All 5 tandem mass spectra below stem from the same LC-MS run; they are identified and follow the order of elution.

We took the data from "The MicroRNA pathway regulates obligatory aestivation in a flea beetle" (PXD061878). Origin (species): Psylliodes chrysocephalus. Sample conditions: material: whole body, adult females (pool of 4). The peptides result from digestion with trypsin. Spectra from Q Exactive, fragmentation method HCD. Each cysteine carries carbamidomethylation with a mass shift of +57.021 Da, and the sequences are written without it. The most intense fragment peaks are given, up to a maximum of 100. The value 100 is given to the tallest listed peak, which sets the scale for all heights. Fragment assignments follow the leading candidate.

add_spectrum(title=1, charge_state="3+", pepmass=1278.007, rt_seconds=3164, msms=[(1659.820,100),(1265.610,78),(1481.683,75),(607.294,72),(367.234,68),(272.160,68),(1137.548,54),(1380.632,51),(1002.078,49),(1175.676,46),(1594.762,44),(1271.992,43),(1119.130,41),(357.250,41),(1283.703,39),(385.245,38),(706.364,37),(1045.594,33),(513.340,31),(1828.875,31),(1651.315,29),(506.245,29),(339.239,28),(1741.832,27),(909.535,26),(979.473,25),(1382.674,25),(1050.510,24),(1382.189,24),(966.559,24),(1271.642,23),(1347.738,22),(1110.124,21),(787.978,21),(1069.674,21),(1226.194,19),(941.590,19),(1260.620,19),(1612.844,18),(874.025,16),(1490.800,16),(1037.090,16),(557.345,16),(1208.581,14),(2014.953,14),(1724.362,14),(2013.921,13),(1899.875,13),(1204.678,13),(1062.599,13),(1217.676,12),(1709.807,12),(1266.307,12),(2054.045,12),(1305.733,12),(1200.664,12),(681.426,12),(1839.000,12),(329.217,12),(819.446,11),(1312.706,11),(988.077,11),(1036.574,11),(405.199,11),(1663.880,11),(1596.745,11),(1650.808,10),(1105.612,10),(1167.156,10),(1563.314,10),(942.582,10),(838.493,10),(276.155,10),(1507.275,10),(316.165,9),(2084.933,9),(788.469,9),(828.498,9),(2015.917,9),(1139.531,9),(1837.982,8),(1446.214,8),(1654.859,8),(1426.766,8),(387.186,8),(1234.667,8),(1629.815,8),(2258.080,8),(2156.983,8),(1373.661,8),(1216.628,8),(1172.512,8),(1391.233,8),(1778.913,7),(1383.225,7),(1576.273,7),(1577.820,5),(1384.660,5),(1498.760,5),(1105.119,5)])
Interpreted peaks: 272.16 [b3], 276.16 [y2], 316.17 [internal PAF], 329.22 [internal SLK], 339.24 [internal LKP], 357.25 [a4], 367.23 [b4-18], 385.25 [b4], 387.19 [y3-18], 405.20 [y3], 506.25 [y4], 513.34 [b5], 557.35 [internal PAFIK], 607.29 [y5], 681.43 [b7], 706.36 [y6], 787.98 [b15^2], 819.45 [y7], 828.50 [b8], 838.49 [b16^2], 874.03 [b17^2], 909.54 [b18^2], 941.59 [b9], 966.56 [b19^2], 979.47 [y8], 1002.08 [b20^2], 1036.57 [b21-18^2], 1037.09 [b21-17^2], 1045.59 [b21^2], 1050.51 [y9], 1069.67 [b10], 1110.12 [b22-18^2], 1119.13 [b22^2], 1137.55 [y10], 1167.16 [b23-17^2], 1175.68 [b23^2], 1208.58 [y11], 1217.68 [b24-17^2], 1226.19 [b24^2], 1265.61 [y12], 1271.99 [parent-17^3], 1283.70 [b25^2], 1347.74 [b27^2], 1380.63 [y13], 1391.23 [b28^2], 1426.77 [b29^2], 1481.68 [y14], 1563.31 [b31^2], 1594.76 [y15], 1612.84 [b32^2], 1650.81 [y32-18^2], 1651.32 [y32-17^2], 1654.86 [b33-17^2], 1659.82 [y32^2], 1741.83 [y16], 1828.88 [y17], 1899.88 [y18], 2013.92 [y19]
Likeliest peptide: LASLKPAFIKPHGTITAANASFLTDGASACIVTTEEK via the M+1 peak
Assignment confidence: secure, 99%

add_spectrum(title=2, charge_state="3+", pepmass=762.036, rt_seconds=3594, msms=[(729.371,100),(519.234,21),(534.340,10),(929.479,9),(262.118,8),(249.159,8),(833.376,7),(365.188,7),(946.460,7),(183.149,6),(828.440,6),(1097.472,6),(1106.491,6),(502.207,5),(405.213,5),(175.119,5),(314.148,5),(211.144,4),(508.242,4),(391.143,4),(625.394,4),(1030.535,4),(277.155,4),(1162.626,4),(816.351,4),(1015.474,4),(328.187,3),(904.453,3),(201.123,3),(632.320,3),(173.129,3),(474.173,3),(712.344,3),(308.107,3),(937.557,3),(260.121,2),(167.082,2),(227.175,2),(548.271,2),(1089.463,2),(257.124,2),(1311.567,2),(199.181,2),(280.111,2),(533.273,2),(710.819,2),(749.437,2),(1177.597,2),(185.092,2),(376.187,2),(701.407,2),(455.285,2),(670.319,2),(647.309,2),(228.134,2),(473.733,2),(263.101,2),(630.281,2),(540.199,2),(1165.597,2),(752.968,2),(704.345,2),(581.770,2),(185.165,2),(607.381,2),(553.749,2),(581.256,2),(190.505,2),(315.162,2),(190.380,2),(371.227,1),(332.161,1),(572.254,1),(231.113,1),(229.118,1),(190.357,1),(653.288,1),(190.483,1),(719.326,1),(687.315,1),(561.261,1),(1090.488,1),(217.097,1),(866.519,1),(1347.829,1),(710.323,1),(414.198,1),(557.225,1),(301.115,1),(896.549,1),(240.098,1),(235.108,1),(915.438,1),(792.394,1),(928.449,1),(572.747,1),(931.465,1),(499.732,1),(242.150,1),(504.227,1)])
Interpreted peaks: 167.08 [internal PS-18], 173.13 [internal TV-28], 175.12 [y1], 183.15 [internal PL-28], 185.09 [internal PS], 201.12 [internal TV], 211.14 [internal PL], 242.15 [internal IQ], 249.16 [a2], 257.12 [internal QQ], 260.12 [y4^2], 277.16 [b2], 280.11 [internal CF-28], 301.12 [internal NGE], 308.11 [internal CF], 365.19 [y6^2], 405.21 [b3], 414.20 [internal NGEI], 502.21 [y4-17], 519.23 [y4], 533.27 [b4], 630.28 [b5-17], 632.32 [y5], 647.31 [b5], 687.32 [b6-17], 704.35 [b6], 712.34 [y6-17], 729.37 [y6], 816.35 [b7-17], 828.44 [y7], 833.38 [b7], 928.45 [b8-18], 929.48 [y8], 946.46 [b8], 1030.54 [y9], 1089.46 [b9-17], 1106.49 [b9], 1177.60 [y10]
Likeliest peptide: YIQQNGEICFTTVPLPSCR via the M+1 peak
Assignment confidence: secure, 99%

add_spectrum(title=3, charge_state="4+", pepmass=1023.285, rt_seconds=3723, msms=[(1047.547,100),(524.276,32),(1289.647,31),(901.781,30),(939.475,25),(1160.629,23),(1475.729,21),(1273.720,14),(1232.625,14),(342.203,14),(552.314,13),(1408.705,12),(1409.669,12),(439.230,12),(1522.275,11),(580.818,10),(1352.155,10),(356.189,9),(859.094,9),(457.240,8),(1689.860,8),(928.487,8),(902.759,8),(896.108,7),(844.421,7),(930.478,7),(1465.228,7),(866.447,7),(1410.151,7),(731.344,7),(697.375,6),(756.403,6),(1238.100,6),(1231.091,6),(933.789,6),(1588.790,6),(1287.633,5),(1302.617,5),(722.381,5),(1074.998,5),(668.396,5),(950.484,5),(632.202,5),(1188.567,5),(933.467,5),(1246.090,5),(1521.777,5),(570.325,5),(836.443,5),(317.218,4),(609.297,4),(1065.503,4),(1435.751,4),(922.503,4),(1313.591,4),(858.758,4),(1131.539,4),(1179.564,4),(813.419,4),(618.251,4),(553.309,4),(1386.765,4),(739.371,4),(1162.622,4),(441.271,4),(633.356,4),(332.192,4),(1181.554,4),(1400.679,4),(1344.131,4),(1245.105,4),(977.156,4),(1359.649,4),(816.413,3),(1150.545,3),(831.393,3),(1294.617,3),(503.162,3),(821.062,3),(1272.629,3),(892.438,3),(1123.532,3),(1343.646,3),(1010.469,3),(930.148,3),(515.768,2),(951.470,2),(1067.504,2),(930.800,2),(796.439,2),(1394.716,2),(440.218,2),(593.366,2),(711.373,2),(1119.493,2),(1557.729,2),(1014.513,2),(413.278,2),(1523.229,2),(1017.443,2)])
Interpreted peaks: 317.22 [y3], 342.20 [b3], 356.19 [internal NLQ], 413.28 [y4-17], 441.27 [b4], 515.77 [y9-17^2], 524.28 [y9^2], 580.82 [y10^2], 593.37 [y5], 618.25 [internal PNDQY], 668.40 [b6], 821.06 [b22^3], 836.44 [y7], 858.76 [b23^3], 859.09 [b23^3 13C], 901.78 [b24^3], 933.47 [y8-17], 939.48 [b25^3], 950.48 [y8], 977.16 [b26^3], 1047.55 [y9], 1065.50 [b19-17^2], 1160.63 [y10], 1231.09 [b22^2], 1273.72 [y11], 1287.63 [b23^2], 1343.65 [b24-17^2], 1352.16 [b24^2], 1408.71 [b25^2], 1465.23 [b26^2], 1521.78 [b27^2], 1522.28 [b27^2 13C]
Likeliest peptide: VLEVNLQGNKNWNEADGKHNAEIEIILPNDQYLLGK via the M+1 peak
Assignment confidence: probable, 90%

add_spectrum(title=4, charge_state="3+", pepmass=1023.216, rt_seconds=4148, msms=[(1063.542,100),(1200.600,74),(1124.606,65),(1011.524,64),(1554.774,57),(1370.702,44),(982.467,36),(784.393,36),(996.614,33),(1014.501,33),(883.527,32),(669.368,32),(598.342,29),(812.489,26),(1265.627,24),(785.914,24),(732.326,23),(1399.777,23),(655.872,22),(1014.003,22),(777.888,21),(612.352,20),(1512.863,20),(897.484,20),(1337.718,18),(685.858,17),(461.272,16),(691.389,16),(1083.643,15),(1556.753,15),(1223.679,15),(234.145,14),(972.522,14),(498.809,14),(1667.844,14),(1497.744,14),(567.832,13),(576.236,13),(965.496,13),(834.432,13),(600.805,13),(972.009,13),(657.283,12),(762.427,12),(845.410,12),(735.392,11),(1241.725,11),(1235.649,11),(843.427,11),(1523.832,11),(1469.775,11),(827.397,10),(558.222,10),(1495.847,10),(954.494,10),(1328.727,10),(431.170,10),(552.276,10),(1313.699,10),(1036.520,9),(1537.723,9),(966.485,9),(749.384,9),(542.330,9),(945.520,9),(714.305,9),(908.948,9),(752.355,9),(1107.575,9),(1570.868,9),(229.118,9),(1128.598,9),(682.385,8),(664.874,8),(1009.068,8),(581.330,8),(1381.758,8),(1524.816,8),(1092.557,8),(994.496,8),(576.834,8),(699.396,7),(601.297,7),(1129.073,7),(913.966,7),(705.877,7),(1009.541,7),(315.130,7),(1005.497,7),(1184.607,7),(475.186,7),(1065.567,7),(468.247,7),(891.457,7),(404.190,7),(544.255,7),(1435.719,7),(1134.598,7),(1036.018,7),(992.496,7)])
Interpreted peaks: 229.12 [internal ID], 234.15 [y2], 431.17 [internal GCNV], 461.27 [y4], 468.25 [b4-17], 498.81 [b9^2], 542.33 [b10^2], 576.83 [b11-18^2], 581.33 [b5-17], 598.34 [y5], 612.35 [y11^2], 655.87 [b13-18^2], 664.87 [b13^2], 669.37 [y6], 682.39 [b6-17], 691.39 [b14-18^2], 699.40 [b6], 749.38 [y13^2], 777.89 [y14^2], 784.39 [y7], 812.49 [b7], 834.43 [y15^2], 883.53 [b8], 897.48 [y8], 913.97 [b18-17^2], 972.01 [b19^2], 992.50 [y19^2], 994.50 [y9-17], 996.61 [b9], 1011.52 [y9], 1036.02 [y20^2], 1036.52 [y20^2 13C], 1083.64 [b10], 1092.56 [y21^2], 1107.58 [y10-17], 1124.61 [y10], 1184.61 [y23^2], 1223.68 [y11], 1241.73 [b12], 1328.73 [b13], 1337.72 [y12], 1381.76 [b14-18], 1399.78 [b14], 1469.78 [y28^2], 1495.85 [b15-17], 1497.74 [y13], 1512.86 [b15], 1537.72 [y14-17], 1554.77 [y14], 1667.84 [y15]
Likeliest peptide: KLENLTLALSSASAIGCNVINIDAHNLSK via the M+1 peak
Assignment confidence: secure, 99%

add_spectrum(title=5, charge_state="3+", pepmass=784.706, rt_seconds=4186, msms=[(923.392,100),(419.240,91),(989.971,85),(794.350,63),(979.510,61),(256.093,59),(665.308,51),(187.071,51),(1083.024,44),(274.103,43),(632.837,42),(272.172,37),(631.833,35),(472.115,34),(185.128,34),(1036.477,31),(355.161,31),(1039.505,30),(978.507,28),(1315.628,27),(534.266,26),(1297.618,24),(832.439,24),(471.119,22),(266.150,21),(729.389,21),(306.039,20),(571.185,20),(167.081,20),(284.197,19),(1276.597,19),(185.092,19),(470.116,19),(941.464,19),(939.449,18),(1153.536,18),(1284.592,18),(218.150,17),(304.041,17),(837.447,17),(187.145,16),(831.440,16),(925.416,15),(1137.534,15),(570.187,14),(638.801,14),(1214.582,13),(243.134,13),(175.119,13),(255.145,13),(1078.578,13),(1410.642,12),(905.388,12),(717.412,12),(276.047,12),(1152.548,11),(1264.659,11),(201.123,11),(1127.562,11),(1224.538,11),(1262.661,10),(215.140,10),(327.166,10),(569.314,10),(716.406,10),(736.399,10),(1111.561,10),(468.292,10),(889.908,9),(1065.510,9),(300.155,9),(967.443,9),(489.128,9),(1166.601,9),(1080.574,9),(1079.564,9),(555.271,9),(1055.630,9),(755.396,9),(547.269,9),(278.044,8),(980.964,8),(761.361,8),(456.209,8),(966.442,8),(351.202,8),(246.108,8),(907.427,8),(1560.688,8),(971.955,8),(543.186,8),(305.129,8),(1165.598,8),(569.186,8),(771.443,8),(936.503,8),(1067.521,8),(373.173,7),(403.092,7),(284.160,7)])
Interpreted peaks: 175.12 [y1], 187.07 [b2], 187.15 [internal TI-28], 201.12 [internal VT], 215.14 [internal TI], 243.13 [internal IE], 246.11 [a3], 255.15 [y2-17], 256.09 [b3-18], 272.17 [y2], 274.10 [b3], 355.16 [b4-18], 373.17 [b4], 419.24 [y3], 456.21 [b5-18], 534.27 [y4], 555.27 [internal RPDW], 665.31 [y5], 729.39 [b7], 794.35 [y6], 889.91 [y14^2], 905.39 [y7-18], 923.39 [y7], 939.45 [y15^2], 941.46 [b9], 980.96 [y16-18^2], 989.97 [y16^2], 1036.48 [y8], 1039.51 [y17^2], 1083.02 [y18^2], 1137.53 [y9], 1214.58 [b11], 1297.62 [b12-18], 1315.63 [b12], 1410.64 [y11]
Likeliest peptide: DASVTVRPDWSTIEEMDFPR via the M+1 peak
Assignment confidence: secure, 99%